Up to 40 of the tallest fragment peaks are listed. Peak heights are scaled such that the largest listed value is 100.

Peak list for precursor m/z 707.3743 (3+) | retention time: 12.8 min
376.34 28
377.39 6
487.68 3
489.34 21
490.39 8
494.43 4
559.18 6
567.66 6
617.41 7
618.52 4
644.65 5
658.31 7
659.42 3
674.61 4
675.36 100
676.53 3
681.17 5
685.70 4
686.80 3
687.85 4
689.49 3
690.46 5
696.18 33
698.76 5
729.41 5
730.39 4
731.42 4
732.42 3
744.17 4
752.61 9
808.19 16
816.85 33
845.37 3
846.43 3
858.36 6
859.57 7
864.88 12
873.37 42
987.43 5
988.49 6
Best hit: [TMT6plex]-LTDVAEEC[Carbamidomethyl]QNNQLK[TMT6plex]
Match probability: 99%
Alternative assignments: none close
Modifications: a TMT 6/10/11-plex tag on the N-terminus, carbamidomethylation on C8 and a TMT 6/10/11-plex tag on K14; Monoisotopic mass: 2119.0985 Da; Cleavages seen: 9 of 13; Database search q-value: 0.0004; Protein match: 1-phosphatidylinositol 4,5-bisphosphate phosphodiesterase beta-1 (PLCB1, Q9NQ66); Protein positions: 1042-1055; Stretches of unproven order: L1-V4, C8-Q9
Identified fragments: 376.34 = y1; 377.39 = y1 13C; 489.34 = y2; 490.39 = y2 13C; 617.41 = y3; 658.31 = b4; 659.42 = b4 13C; 696.18 = y9²⁺; 729.41 = b5; 731.42 = y4; 752.61 = b11²⁺; 816.85 = b12²⁺; 845.37 = y5; 858.36 = b6; 873.37 = b13²⁺; 987.43 = b7

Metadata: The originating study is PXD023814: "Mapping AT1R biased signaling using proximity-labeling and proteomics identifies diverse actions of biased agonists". The sample derives from Homo sapiens. Sample details: material: cells (streptavidin-enriched proximity-labeled proteins); genotype: doxycycline-inducible AT1R-APEX overexpression; extract: biotin-streptavidin enrichment; method: TMT multiplexed labeling, Orbitrap. Digested with trypsin. Peptides were fragmented with CID. The fragment scans are low resolution (about ±0.5 m/z).